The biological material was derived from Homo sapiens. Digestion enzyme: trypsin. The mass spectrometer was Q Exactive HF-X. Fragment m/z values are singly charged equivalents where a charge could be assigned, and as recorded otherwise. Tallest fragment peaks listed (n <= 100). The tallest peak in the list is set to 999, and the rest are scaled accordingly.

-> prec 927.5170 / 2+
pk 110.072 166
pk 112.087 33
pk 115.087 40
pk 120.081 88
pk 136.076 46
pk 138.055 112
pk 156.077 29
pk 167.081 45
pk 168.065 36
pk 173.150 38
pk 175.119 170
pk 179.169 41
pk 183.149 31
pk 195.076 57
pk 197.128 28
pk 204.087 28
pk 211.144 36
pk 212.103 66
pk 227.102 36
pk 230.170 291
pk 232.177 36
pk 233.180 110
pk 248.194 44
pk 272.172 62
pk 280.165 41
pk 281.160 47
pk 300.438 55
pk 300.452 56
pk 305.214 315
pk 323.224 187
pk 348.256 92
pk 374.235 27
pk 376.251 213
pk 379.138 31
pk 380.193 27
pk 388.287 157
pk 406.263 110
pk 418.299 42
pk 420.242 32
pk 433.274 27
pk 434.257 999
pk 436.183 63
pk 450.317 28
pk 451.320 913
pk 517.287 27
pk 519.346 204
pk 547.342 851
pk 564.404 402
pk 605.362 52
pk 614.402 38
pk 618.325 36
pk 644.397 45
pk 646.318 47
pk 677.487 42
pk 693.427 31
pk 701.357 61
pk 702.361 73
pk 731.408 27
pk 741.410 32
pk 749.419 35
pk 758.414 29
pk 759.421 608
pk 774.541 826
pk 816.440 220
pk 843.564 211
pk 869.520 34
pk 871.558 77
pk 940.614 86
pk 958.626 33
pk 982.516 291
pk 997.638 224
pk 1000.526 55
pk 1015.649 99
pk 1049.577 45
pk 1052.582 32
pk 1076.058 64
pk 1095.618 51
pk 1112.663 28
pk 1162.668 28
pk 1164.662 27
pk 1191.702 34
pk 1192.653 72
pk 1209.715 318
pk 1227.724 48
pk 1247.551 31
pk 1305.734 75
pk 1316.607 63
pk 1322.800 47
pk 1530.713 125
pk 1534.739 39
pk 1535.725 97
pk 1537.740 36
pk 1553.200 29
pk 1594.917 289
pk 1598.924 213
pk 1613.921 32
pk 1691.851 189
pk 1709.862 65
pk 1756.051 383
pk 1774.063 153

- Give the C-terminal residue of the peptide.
  Lysine (K)

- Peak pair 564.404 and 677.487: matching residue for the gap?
  Between the peaks lies a gap of 113.083, matching leucine or isoleucine (L/I), for which the residue mass is 113.084.

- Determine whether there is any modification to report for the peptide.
  Yes. What should be reported: a TMTpro tag on the N-terminus, phosphorylation on S7 and a TMTpro tag on K11.

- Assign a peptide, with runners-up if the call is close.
  (tmtpro)-ELPDGPS(ph)PLLK(tmtpro)
Posterior probability: 0.99

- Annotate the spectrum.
  y1 = 451.320 | y2 = 564.404 | y3 = 677.487 | y4 = 774.541 | y7 = 1095.618 | b1 = 434.257 | b2 = 547.342 | b3 = 644.397 | b4 = 759.421 | b5 = 816.440 | y5-H3PO4 = 843.564 | y6-H3PO4 = 940.614 | y7-H3PO4 = 997.638 | y8-H3PO4 = 1112.663 | y9-H3PO4 = 1209.715 | y9-H3PO4^2 = 605.362 | y10-H3PO4 = 1322.800 | b4-H2O = 741.410 | b7-H3PO4 = 982.516 | b9-H3PO4 = 1192.653 | b10-H3PO4 = 1305.734 | a1 = 406.263 | a2 = 519.346 | int LP-CO = 183.149 | int LP = 211.144 | cleaved tag = 305.214

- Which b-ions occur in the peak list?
  b1, b2, b3, b4 and b5.

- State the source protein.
  Cdc42 effector protein 2 (CDC42EP2, O14613), residues 95 to 105.

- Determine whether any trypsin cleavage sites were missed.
  None present.

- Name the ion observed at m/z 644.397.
  That peak, m/z 644.397, is b3: the first 3 residues (ELP), charge 1+.